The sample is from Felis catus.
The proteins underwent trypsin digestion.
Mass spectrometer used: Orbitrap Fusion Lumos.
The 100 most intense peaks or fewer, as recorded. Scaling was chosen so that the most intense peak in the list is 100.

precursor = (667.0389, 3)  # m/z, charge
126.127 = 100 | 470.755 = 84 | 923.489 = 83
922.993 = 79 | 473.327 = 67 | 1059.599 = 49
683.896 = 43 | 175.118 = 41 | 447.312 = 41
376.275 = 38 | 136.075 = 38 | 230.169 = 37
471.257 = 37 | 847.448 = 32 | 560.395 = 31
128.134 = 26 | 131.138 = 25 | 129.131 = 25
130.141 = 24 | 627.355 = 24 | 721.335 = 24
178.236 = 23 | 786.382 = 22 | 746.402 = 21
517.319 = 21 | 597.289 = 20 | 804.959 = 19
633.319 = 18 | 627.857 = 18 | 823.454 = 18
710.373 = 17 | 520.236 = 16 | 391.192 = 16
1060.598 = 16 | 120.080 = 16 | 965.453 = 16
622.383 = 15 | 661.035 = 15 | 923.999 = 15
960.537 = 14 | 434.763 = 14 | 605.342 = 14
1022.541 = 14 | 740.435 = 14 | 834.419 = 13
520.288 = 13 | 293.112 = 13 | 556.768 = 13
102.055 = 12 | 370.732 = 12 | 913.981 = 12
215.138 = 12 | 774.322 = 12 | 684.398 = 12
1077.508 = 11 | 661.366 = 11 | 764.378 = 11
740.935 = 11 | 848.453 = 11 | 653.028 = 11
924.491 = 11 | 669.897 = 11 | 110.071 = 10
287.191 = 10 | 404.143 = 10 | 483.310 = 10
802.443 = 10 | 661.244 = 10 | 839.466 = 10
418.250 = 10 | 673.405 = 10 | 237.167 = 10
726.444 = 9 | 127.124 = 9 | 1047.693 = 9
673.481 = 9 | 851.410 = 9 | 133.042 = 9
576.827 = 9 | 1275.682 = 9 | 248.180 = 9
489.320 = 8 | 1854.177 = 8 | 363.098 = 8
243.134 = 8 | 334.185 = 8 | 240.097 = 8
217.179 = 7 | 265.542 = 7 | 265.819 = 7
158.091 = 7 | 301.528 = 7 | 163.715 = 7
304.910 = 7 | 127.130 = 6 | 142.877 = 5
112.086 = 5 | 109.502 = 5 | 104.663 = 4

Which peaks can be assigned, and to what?
175.118 -> y1, 391.192 -> y3, 520.236 -> y4, 633.319 -> y5, 746.402 -> y6, 847.448 -> y7, 960.537 -> y8, 1059.599 -> y9, 287.191 -> b1, 483.310 -> b3, 470.755 -> b7 2+, 520.288 -> b8 2+, 576.827 -> b9 2+, 627.355 -> b10 2+, 683.896 -> b11 2+, 740.435 -> b12 2+, 804.959 -> b13 2+, 158.091 -> y1-NH3, 622.383 -> b4-NH3, 1022.541 -> b8-NH3, 839.466 -> b14-H2O 2+, 661.035 -> parent-H2O 3+, 102.055 -> E immonium, 112.086 -> R-NH3 immonium, 230.169 -> intact tag, 126.127 -> reporter ion, 127.124 -> reporter ion, 127.130 -> reporter ion, 128.134 -> reporter ion, 129.131 -> reporter ion, 130.141 -> reporter ion, 131.138 -> reporter ion, 471.257 -> b7 2+ iso1, 627.857 -> b10 2+ iso1, 661.366 -> parent-H2O 3+ iso1, 684.398 -> b11 2+ iso1, 740.935 -> b12 2+ iso1, 848.453 -> y7 iso1, 1060.598 -> y9 iso1

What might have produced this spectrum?
(tmt)-GPVREGDVLTLLESER (0.99)

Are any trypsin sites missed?
1 found, after R4.

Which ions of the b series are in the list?
b1, b3, b7, b8, b9, b10, b11, b12 and b13.